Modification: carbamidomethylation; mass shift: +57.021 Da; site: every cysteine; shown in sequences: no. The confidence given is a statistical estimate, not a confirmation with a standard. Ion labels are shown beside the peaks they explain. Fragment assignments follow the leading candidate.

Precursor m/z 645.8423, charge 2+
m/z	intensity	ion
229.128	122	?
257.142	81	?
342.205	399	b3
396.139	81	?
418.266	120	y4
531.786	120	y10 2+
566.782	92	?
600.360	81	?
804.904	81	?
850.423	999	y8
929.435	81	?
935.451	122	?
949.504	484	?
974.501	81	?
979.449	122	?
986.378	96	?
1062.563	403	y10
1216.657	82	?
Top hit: DILVTSEDGITK (prob. 0.90)
Modifications: none | Formula: C55H95N13O22 | Theoretical neutral mass: 1289.6715 Da | Explained intensity: 56% | Backbone bonds with an ion: 4 of 11 | Order taken from the database: D1-I2, T5-D8, G9-K12

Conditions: Sample from Mus musculus. The protease used was trypsin. For these measurements the instrument was TripleTOF 5600.